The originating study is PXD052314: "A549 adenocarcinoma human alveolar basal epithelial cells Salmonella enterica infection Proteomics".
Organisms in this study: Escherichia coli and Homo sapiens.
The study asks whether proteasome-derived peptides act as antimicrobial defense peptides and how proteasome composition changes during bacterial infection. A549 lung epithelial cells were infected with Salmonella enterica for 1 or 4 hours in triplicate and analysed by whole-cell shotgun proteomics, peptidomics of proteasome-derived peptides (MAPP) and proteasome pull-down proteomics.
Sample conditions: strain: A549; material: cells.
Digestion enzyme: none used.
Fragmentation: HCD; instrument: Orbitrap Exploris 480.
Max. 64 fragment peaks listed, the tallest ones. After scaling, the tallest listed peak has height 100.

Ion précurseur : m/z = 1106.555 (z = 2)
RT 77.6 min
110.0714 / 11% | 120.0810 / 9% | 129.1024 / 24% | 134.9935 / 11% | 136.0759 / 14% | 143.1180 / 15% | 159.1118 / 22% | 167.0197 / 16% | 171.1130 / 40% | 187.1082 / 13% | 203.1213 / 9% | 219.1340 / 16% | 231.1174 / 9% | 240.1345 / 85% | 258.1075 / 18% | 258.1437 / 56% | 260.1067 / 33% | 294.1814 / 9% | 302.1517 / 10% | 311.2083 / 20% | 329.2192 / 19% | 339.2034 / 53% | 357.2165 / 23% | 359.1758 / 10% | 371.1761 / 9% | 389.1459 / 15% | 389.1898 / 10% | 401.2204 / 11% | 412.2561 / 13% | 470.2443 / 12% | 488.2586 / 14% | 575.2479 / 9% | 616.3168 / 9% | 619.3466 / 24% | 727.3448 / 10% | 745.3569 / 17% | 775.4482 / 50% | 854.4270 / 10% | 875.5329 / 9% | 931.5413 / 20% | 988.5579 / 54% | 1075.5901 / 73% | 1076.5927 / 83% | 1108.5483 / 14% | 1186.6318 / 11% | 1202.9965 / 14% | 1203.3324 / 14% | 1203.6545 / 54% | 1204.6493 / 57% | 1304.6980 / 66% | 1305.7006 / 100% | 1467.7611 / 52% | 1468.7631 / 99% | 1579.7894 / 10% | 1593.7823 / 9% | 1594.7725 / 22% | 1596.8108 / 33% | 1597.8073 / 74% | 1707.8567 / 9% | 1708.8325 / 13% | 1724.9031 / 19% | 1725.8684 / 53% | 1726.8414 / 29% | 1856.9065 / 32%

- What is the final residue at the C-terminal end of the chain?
  L/I = leucine or isoleucine.

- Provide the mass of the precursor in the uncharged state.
  By the relation M = (m/z − 1.00728) × 2, M is 2211.095 Da.

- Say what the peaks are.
    219.1340 y2 +SL
  619.3466 y6
  775.4482 y7 +R
  931.5413 y9 +GV
  988.5579 y10 +G
  1075.5901 y11 +S
  1203.6545 y12 +Q
  1304.6980 y13 +T
  1467.7611 y14 +Y
  1596.8108 y15 +E
  171.1130 b2 +VA
  258.1437 b3 +S
  357.2165 b4 +V
  488.2586 b5 +M
  616.3168 b6 +Q
  745.3569 b7 +E
  1593.7823 b15
  1186.6318 y12-NH3
  1579.7894 y15-NH3
  1707.8567 y16-NH3
  854.4270 y16-NH3²⁺
  240.1345 b3-H2O
  339.2034 b4-H2O
  470.2443 b5-H2O
  727.3448 b7-H2O
  143.1180 a2
  329.2192 a4
  159.1118 SV-CO internal
  187.1082 SV internal
  203.1213 VM-CO internal
  231.1174 VM internal
  258.1075 QE internal
  260.1067 MQ internal
  302.1517 PFG internal
  359.1758 VMQ internal
  401.2204 PFGV internal
  120.0810 imm F
  136.0759 imm Y
  1076.5927 y11+i
  1204.6493 y12+i
  1305.7006 y13+i

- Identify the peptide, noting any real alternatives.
  VASVMQEYTQSGGVRPFGVSL
Match probability: 99%

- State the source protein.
  Proteasome subunit alpha type-2 (PSMA2, P25787, Homo sapiens), residues 114 to 134.

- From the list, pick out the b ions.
  b2, b3, b4, b5, b6, b7 and b15.